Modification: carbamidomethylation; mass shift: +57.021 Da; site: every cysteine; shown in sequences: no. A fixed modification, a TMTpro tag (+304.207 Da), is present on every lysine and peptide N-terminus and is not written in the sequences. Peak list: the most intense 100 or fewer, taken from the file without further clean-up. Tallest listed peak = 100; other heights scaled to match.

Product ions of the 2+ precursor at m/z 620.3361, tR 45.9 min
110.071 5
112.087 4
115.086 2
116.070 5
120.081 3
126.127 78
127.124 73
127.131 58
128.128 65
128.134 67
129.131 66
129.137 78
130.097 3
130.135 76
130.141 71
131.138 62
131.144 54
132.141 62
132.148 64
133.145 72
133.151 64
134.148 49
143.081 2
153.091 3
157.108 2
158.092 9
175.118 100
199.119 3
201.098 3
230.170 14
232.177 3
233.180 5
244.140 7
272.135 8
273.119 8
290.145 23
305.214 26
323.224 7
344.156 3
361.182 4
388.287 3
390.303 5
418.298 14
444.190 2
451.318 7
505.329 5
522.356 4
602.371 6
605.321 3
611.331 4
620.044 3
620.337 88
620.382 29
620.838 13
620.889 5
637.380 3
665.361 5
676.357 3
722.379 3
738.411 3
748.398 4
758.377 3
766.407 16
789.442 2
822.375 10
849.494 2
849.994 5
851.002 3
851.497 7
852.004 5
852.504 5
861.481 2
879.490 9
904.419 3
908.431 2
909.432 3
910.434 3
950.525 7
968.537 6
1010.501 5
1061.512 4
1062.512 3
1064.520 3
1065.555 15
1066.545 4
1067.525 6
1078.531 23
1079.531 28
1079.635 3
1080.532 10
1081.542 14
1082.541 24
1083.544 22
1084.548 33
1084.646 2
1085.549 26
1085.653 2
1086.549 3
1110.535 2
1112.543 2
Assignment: ISCTIAN[+0.9840]R
Certainty: 99%
Next best: none close
Mods: deamidation on N7; Intensity explained: 79%; Bond coverage: 7 of 7; Source protein: Fibronectin (FN1, P02751); Protein positions: 133-140; Observed mass: 1238.658 Da; Order taken from the database: none
Peaks accounted for:
112.087,immonium R-NH3
126.127,reporter ion
127.124,reporter ion
127.131,reporter ion
128.128,reporter ion
128.134,reporter ion
129.131,reporter ion
129.137,reporter ion
130.135,reporter ion
130.141,reporter ion
131.138,reporter ion
131.144,reporter ion
132.141,reporter ion
132.148,reporter ion
133.145,reporter ion
133.151,reporter ion
134.148,reporter ion
157.108,y1-H2O
158.092,y1-NH3
175.118,y1
272.135,y2-H2O
273.119,y2-NH3
290.145,y2
305.214,intact tag
344.156,y3-NH3
361.182,y3
390.303,a1
418.298,b1
505.329,b2
611.331,precursor-H2O^2+
620.337,precursor^2+
620.838,precursor^2+ isotope
665.361,b3
738.411,a4
748.398,b4-H2O
766.407,b4
822.375,y7
851.497,a5
852.504,a5 isotope
861.481,b5-H2O
879.490,b5
950.525,b6
1065.555,b7

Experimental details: Sample: Homo sapiens. Enzymatic digestion was performed using trypsin. Spectra were recorded on Orbitrap Exploris 480 using HCD fragmentation.